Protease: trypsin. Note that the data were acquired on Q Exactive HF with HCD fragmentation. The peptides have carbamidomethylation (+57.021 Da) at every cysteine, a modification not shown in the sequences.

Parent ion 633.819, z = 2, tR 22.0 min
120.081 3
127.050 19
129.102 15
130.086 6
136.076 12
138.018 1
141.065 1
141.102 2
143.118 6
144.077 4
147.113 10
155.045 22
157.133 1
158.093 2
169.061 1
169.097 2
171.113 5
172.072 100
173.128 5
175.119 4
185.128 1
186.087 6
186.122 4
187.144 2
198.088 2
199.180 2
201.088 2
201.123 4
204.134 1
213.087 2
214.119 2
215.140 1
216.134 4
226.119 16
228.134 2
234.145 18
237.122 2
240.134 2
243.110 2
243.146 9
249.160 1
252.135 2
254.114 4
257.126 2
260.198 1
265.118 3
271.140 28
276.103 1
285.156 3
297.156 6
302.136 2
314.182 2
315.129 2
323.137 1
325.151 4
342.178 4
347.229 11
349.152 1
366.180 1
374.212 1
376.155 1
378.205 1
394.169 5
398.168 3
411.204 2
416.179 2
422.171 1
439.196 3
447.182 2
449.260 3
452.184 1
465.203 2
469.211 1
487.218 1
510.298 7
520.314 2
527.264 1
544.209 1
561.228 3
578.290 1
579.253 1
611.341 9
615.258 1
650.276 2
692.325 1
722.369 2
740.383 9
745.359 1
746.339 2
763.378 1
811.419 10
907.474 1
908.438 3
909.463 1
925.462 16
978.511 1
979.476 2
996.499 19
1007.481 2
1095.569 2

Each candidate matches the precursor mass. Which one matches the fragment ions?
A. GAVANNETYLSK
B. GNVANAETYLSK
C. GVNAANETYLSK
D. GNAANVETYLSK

B, i.e. GNVANAETYLSK. Matched b and y ions stand at 8 for A, 13 for B, 11 for C and 10 for D.

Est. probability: 0.99
Fragment assignments:
y1-H2O: 129.10
y1-NH3: 130.09
immonium Y: 136.08
internal-VA-CO: 143.12
a2: 144.08
y1: 147.11
b2-NH3: 155.05
internal-AN-CO: 158.09
internal-VA: 171.11
b2: 172.07
internal-LS-CO: 173.13
internal-AN: 186.09
internal-NV-CO: 186.12
internal-AE: 201.09
internal-LS: 201.12
internal-NV: 214.12
y2-H2O: 216.13
y2: 234.15
internal-TY-CO: 237.12
a3: 243.15
b3-NH3: 254.11
internal-ANA: 257.13
internal-TY: 265.12
b3: 271.14
internal-NVA: 285.16
internal-AET: 302.14
a4: 314.18
internal-NAE: 315.13
b4-NH3: 325.15
b4: 342.18
y3: 347.23
internal-TYL: 378.21
internal-NAET: 416.18
b5-NH3: 439.20
y4: 510.30
y5: 611.34
y6-H2O: 722.37
y6: 740.38
y7: 811.42
y8-NH3: 908.44
y8: 925.46
y9-NH3: 979.48
y9: 996.50
y10: 1095.57